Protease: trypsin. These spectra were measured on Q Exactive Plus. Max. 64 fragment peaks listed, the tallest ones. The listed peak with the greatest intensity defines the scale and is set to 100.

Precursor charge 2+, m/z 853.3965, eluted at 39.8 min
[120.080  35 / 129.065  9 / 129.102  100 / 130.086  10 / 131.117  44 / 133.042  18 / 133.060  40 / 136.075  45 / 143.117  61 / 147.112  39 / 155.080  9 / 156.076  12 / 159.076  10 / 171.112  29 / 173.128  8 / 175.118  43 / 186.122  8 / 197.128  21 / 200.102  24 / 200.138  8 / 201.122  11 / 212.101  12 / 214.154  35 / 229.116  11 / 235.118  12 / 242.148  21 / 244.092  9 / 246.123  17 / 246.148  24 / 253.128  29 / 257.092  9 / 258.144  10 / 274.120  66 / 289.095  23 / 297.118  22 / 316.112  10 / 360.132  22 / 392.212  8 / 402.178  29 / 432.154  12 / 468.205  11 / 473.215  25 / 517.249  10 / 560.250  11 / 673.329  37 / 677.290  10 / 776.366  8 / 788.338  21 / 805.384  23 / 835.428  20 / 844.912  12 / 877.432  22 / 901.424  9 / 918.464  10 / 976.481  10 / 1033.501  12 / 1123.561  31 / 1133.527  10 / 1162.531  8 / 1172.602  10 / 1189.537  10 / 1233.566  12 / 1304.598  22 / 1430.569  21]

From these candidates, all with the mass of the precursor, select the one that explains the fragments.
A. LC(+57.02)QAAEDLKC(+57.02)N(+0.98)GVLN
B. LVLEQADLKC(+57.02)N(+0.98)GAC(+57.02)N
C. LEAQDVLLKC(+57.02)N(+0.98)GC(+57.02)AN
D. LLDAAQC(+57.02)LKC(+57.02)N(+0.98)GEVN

Answer: A (LC(+57.02)QAAEDLKC(+57.02)N(+0.98)GVLN). The b and y ion matches total 14 for A, 1 for B, 1 for C and 2 for D.

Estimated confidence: 0.95
Fragment assignments: {"b2": 274.120, "y1": 133.060, "b3": 402.178, "b4": 473.215, "y2": 246.148, "y7": 805.384, "internal C(+57.02)QA": 360.132, "y12": 1304.598, "y14-NH3^2": 788.338, "imm C(cam)": 133.042, "a2": 246.123, "y9": 1033.501, "y11": 1233.566, "internal C(+57.02)N(+0.98)GV": 432.154, "y2-NH3": 229.116, "y6": 677.290, "b10": 1189.537, "internal AED": 316.112, "y9^2": 517.249, "y8": 918.464, "y10": 1162.531}